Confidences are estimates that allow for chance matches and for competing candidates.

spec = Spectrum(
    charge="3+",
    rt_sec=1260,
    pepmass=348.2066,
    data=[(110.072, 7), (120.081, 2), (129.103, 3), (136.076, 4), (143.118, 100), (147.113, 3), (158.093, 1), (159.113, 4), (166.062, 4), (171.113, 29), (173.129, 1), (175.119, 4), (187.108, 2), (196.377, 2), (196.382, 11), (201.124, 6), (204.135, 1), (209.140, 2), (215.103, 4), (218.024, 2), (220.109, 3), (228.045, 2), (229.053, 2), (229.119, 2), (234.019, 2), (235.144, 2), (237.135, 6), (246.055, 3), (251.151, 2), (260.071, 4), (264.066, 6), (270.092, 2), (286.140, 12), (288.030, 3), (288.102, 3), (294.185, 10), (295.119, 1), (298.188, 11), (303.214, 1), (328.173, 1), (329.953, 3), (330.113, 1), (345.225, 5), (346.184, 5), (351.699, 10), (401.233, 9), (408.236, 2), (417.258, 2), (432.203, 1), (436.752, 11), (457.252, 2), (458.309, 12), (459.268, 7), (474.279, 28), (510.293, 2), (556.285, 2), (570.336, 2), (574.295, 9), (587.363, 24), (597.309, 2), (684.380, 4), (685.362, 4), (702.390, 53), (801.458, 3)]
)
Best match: AVAVDLGNRK
Chance of being right: 0.99
Mods: none
Chemical formula: C44H79N15O14
Monoisotopic mass: 1041.5931 Da
Precursor mass error: +4.7 ppm
Cleavages seen: 8 of 9
Species: Homo sapiens
Order not fixed by the main ion series: A1-V2
Explained peaks:
  143.118 a2
  702.390 y6
  171.113 b2
  474.279 y4
  587.363 y5
  286.140 int. AVD
  436.752 y8²⁺
  351.699 y6²⁺
  294.185 y5²⁺
  401.233 y7²⁺
  201.124 int. DL-CO
  685.362 y6-NH3
  215.103 int. VD
  684.380 y6-H2O
  801.458 y7
  129.103 y1-H2O
  147.113 y1
  457.252 y4-NH3
  570.336 y5-NH3
  417.258 y3
  187.108 int. VD-CO
  229.119 int. DL
  328.173 int. GNR
  303.214 y2

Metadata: The sample was obtained from Homo sapiens. Sample conditions: strain: HEK293; material: cells; fraction: 07. enzyme=trypsin. Precursor fragmentation: HCD.